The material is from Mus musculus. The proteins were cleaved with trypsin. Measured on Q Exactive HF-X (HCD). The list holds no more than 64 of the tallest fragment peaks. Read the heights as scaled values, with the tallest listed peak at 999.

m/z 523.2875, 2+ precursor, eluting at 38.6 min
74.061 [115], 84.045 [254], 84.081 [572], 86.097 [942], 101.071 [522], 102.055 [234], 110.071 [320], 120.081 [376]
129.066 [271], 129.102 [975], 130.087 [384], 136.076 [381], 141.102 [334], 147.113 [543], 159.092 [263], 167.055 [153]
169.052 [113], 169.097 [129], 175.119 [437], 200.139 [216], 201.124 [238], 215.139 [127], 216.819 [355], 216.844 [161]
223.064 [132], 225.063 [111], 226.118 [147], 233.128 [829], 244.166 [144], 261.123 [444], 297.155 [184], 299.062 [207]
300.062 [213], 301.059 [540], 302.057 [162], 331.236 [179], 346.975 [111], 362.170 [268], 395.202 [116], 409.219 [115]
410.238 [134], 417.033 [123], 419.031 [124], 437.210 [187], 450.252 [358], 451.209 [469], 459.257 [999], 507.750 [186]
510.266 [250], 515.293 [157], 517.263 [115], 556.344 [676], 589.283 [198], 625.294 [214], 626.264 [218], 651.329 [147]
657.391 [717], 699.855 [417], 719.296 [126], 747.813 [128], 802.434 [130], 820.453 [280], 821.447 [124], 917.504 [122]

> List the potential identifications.
GAPYTPQALK
Est. probability: 99%

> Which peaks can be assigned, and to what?
74.061 T immonium, 84.045 Q-NH3 immonium, 84.081 K-NH3 immonium, 86.097 L/I immonium, 101.071 a2, 129.066 b2, 129.102 y1-H2O, 130.087 y1-NH3, 136.076 Y immonium, 147.113 y1, 226.118 b3, 297.155 internal PQA, 331.236 y3, 362.170 internal PYT, 410.238 internal PQAL, 450.252 y8-H2O^2+, 459.257 y8^2+, 556.344 y5, 657.391 y6, 820.453 y7, 917.504 y8

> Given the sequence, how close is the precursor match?
0.0 ppm, based on a calculated m/z of 523.2875.

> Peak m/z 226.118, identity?
m/z 226.118, ion b3, the first 3 residues (GAP), charge 1+.

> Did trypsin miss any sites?
Count: 0.

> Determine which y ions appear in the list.
y1, y3, y5, y6, y7 and y8.